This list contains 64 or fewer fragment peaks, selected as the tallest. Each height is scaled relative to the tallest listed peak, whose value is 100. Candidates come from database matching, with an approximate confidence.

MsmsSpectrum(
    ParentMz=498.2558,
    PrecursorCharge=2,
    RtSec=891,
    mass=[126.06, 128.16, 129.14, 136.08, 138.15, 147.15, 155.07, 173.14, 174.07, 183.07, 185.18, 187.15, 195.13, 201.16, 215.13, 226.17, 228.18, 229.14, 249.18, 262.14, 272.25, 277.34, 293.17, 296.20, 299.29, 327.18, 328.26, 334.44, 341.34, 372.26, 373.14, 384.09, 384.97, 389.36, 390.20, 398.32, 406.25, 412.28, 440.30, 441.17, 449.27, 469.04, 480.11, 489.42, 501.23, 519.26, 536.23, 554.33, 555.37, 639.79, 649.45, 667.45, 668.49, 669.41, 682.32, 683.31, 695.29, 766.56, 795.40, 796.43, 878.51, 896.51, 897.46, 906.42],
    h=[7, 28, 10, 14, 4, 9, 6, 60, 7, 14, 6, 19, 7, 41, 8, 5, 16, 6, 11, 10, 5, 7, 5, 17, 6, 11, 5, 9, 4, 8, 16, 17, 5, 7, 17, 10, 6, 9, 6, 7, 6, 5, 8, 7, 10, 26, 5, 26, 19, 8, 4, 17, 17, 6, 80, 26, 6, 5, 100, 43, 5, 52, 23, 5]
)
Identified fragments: y1 +K at 147.15, y2 +D at 262.14, y3 +Q at 390.20, y4 +E at 519.26, y5 +Y at 682.32, y6 +L at 795.40, y6 2+ at 398.32, y7 +T at 896.51, b2 +VT at 201.16, y3-H2O at 372.26, y3-NH3 at 373.14, y4-H2O at 501.23, y7-H2O at 878.51, b2-H2O at 183.07, b3-H2O at 296.20, a2 at 173.14, precursor-H2O 2+ at 489.42, imm. Y at 136.08, y5 iso1 at 683.31, y6 iso1 at 796.43, y7 iso1 at 897.46
Potential peptides:
  VTLYEQDK: confident
Modified residues: none; Calculated mass: 994.4971 Da; Precursor mass error: -0.1 ppm; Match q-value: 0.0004; Species: Ruminiclostridium cellulolyticum; Measured neutral mass: 994.497 Da

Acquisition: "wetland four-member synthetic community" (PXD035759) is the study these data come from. Experimental condition: organism: Ruminiclostridium cellulolyticum + Desulfovibrio vulgaris + Methanospirillum hungatei + Methanosaeta concilii; strain: H10 + Hildenborough + JF-1 + GP6; material: cells (quad-culture cell pellet); medium: modified VM medium with 10 g/L cellulose. The proteins were cleaved with trypsin. Precursors were fragmented using HCD; instrument: LTQ Orbitrap Elite. Fragments were measured at unit resolution, so match them within 0.5 m/z.